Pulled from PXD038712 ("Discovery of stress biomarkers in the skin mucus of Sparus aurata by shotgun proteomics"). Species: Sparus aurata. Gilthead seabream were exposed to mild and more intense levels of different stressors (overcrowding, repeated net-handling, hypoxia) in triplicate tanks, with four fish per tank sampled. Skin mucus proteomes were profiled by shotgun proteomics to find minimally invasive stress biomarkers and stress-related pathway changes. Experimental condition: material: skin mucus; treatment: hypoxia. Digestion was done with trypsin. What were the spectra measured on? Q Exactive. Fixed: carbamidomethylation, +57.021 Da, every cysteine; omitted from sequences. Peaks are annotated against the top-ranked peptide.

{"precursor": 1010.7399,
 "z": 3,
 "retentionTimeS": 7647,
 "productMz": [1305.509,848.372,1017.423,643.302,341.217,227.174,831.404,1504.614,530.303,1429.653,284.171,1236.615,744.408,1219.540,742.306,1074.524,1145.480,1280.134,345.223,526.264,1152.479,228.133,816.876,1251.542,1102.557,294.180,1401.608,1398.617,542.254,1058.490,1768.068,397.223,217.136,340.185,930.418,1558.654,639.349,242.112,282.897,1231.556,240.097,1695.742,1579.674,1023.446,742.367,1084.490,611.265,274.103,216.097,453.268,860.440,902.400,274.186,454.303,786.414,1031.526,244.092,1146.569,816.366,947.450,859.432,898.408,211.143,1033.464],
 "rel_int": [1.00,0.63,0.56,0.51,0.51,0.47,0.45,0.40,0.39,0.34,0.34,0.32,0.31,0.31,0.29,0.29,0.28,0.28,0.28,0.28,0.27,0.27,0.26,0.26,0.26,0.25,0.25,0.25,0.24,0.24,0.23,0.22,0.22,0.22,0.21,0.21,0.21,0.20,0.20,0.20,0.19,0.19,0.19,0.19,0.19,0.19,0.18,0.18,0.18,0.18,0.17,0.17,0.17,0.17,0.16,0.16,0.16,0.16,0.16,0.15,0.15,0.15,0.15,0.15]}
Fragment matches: 284.171 [y2] | 542.254 [y4] | 643.302 [y5] | 742.367 [y6] | 902.400 [y7] | 1017.423 [y8] | 1145.480 [y9] | 1305.509 [y10] | 397.223 [b3] | 526.264 [b4] | 639.349 [b5] | 786.414 [b6] | 1033.464 [b8] | 1219.540 [b10] | 274.103 [internal-SAD] | 340.185 [internal-PLE] | 453.268 [internal-PLEL]
Best candidate: WPLELFCSADSCCVCQDCVTEEHK
Estimated probability: 0.99
PTMs: only the fixed ones
Elemental formula: C125H188N34O44S5
Precursor mass error: -4.7 ppm
Intensity explained: 31%
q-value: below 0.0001
Protein: Tripartite motif containing 16 (trim16, A0A671XPR1)
Location: 196-219
Observed mass: 3029.198 Da